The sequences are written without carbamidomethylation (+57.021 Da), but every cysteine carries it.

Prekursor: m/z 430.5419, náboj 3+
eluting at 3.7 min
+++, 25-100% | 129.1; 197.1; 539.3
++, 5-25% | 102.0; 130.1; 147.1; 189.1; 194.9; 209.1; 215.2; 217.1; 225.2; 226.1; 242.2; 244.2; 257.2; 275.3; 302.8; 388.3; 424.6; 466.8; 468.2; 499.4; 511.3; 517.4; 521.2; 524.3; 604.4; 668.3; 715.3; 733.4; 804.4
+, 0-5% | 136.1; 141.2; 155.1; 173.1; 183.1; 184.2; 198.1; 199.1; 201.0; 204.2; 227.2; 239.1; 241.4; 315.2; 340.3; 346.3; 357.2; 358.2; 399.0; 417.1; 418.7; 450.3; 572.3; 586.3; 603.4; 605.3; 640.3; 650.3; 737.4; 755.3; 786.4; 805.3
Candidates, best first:
1. QQNEVSSCIPK | high
PTMs: only the fixed ones | Formula: C52H88N16O20S | Cleavages seen: 6 of 10 | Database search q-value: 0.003 | Neutral mass: 1288.604 Da
Labelled peaks:
y(1)-H2O 129.1
y(5) 604.4
y(1) 147.1
y(2) 244.2
y(2)-H2O 226.1
b(6)-H2O 668.3
y(5)^2 302.8
y(4) or y(9)^2 517.4
b(2) 257.2
y(3) 357.2
y(6)^2 346.3
y(5) isotope 605.3
b(7)-H2O 755.3
b(2)-H2O 239.1

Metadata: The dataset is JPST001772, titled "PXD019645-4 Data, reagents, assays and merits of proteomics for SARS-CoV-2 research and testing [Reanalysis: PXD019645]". The digesting enzyme was trypsin. The instrument was Orbitrap Fusion Lumos. Expect fragment mass errors of up to 0.5 m/z.